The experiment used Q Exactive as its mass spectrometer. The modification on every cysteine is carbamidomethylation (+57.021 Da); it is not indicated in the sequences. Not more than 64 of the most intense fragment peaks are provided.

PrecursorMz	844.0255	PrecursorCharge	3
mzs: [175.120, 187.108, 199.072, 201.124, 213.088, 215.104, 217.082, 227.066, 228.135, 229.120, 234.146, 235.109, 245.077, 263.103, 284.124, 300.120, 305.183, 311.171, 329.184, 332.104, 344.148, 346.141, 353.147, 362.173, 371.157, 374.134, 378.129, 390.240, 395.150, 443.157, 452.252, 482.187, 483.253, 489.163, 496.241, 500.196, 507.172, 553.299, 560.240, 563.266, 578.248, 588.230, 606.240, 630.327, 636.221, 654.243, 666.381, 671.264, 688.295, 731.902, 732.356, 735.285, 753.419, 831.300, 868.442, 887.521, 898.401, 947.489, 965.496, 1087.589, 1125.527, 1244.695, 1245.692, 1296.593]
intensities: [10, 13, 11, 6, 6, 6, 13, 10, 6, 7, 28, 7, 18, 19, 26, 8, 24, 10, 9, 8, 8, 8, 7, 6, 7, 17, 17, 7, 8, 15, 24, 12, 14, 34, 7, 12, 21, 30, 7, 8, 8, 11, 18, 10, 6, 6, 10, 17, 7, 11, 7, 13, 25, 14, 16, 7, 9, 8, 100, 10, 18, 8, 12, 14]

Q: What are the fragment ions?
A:
m/z 234.15: y2 +SK
m/z 305.18: y3 +A
m/z 452.25: y4 +F
m/z 553.30: y5 +T
m/z 666.38: y6 +L
m/z 753.42: y7 +S
m/z 868.44: y8 +D
m/z 965.50: y9 +P
m/z 483.25: y9++
m/z 1125.53: y10 +C
m/z 563.27: y10++
m/z 1296.59: y12 +GN
m/z 898.40: y17++
m/z 245.08: b2 +ED
m/z 507.17: b4 +FD
m/z 606.24: b5 +V
m/z 735.29: b6 +E
m/z 947.49: y9-H2O
m/z 227.07: b2-H2O
m/z 374.13: b3-H2O
m/z 489.16: b4-H2O
m/z 588.23: b5-H2O
m/z 217.08: a2
m/z 578.25: a5
m/z 187.11: DV-CO internal
m/z 201.12: SL internal
m/z 213.09: PD internal
m/z 215.10: DV internal
m/z 229.12: VE internal
m/z 235.11: DF-CO internal
m/z 263.10: DF internal
m/z 284.12: PAD internal
m/z 300.12: PDS internal
m/z 332.10: DSE internal
m/z 344.15: DVE internal
m/z 362.17: FDV internal
m/z 371.16: PADS internal
m/z 378.13: DFD internal
m/z 500.20: PADSE internal

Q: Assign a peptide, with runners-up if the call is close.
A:
1. EDFDVEPADSEGNCPDSLTFASK, probability 0.99

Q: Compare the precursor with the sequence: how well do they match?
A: Error in ppm: +2.3 (calculated m/z 844.0236).

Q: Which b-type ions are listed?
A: b2, b4, b5 and b6.

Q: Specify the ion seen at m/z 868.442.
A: m/z 868.442 is labelled y8, which refers to the last 8 residues (DSLTFASK), charge 1+.

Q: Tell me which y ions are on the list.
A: y2, y3, y4, y5, y6, y7, y8, y9, y10, y12 and y17.